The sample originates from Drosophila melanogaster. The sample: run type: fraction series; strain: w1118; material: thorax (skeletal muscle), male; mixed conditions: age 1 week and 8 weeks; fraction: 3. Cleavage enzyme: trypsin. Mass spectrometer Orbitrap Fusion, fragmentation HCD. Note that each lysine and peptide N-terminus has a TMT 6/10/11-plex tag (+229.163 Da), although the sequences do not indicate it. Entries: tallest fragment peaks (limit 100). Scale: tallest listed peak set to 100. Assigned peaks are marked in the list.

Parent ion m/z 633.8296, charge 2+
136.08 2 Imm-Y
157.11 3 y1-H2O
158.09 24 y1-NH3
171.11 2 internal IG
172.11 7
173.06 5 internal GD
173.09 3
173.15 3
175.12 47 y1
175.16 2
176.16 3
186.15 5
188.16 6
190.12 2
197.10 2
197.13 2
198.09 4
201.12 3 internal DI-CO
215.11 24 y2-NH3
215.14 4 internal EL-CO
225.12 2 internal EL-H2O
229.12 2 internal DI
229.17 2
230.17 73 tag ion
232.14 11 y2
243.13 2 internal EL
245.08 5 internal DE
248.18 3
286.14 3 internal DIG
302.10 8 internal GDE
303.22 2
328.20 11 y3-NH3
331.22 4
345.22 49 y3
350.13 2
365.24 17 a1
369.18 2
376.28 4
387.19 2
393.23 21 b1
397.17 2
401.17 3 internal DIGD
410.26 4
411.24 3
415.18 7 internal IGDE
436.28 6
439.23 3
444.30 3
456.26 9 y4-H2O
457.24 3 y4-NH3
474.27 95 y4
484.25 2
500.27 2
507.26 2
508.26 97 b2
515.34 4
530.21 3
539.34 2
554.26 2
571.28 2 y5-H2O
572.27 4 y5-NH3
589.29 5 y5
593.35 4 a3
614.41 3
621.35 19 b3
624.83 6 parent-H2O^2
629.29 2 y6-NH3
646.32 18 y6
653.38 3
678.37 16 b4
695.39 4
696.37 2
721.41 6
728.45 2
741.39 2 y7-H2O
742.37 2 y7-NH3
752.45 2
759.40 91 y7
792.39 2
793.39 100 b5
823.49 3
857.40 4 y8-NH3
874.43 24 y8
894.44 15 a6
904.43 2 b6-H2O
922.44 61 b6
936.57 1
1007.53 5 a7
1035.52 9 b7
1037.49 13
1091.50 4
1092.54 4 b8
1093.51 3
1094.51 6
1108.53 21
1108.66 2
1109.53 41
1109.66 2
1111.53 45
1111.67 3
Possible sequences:
1. YDIGDELGR | likely
2. YDLGDEIGR | long shot
Mass alone cannot separate the I and L versions.
Measured neutral mass: 1265.645 Da